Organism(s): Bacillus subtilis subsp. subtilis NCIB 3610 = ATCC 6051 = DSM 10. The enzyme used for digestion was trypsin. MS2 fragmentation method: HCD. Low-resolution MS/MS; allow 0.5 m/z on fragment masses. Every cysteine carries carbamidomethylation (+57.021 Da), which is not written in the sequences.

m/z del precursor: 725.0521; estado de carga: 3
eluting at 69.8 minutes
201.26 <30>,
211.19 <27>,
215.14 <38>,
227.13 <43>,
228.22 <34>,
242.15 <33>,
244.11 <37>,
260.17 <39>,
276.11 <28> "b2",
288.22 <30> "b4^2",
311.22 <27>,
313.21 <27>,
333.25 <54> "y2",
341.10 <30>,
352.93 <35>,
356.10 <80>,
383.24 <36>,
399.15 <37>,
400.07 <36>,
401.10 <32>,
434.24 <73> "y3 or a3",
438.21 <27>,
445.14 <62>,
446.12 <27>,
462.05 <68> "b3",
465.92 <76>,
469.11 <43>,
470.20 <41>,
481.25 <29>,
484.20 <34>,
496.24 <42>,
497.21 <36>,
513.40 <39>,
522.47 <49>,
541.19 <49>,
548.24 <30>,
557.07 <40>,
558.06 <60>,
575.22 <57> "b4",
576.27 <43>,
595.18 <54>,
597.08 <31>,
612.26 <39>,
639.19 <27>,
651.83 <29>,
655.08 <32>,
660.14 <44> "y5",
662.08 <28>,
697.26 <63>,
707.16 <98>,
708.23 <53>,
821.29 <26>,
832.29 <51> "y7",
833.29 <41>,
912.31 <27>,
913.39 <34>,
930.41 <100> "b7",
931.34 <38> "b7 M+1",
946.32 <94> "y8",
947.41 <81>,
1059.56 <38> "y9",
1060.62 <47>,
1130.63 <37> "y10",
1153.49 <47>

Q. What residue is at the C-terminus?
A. Lysine, K.

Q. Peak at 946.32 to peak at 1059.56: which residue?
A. A difference of 113.24 is observed; it matches leucine or isoleucine (L/I), residue mass 113.08.

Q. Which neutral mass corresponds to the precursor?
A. 2172.134 Da, from (m/z − 1.00728) × 3.

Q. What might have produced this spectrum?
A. QFWLPEEIALNGDLLTWK, probability 99%